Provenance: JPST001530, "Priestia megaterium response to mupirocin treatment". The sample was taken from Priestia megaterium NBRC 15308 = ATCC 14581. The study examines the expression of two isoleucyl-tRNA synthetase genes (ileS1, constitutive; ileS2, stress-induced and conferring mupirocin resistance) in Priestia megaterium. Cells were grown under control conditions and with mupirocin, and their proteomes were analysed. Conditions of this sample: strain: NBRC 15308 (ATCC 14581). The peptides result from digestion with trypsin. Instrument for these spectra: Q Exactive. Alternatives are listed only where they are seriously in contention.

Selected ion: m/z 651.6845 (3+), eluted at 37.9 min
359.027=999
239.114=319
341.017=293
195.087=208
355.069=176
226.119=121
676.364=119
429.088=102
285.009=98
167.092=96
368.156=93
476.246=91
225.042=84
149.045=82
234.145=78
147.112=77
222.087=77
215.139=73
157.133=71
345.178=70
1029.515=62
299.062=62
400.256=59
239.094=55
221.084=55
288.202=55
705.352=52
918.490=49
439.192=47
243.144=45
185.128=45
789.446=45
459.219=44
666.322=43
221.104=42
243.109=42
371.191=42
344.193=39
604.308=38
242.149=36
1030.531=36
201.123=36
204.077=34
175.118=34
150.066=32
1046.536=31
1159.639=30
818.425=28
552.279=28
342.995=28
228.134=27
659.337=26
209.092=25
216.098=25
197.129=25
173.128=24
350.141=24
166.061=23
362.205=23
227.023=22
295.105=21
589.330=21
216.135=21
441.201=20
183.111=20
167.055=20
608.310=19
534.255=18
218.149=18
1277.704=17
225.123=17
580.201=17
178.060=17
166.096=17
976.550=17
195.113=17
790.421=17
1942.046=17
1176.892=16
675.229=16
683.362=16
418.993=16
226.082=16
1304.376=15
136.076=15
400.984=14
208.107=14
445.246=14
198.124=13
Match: THEALNKLQELSLNQSK 0.99
Elemental formula: C83H141N25O29; Calculated mass: 1952.0327 Da; Share of listed intensity explained: 28%; Cleavages seen: 15 of 16; Protein match: Polyhydroxyalkanoic acid inclusion protein PhaP (phaP, A0A0B6AN77); Position in protein: 94-110; Organism: Priestia megaterium
Fragment annotation: 147.112 -> y1, 216.135 -> y2-H2O, 221.104 -> b2-H2O, 234.145 -> y2, 239.114 -> b2, 344.193 -> y3-H2O, 345.178 -> y3-NH3, 350.141 -> b3-H2O, 362.205 -> y3, 368.156 -> b3, 371.191 -> internal LQE, 439.192 -> b4, 445.246 -> b8-H2O++, 459.219 -> y4-NH3, 476.246 -> y4, 552.279 -> b5, 589.330 -> y5, 659.337 -> y6-NH3, 666.322 -> b6, 676.364 -> y6, 789.446 -> y7, 918.490 -> y8, 1029.515 -> y9-NH3, 1046.536 -> y9, 1159.639 -> y10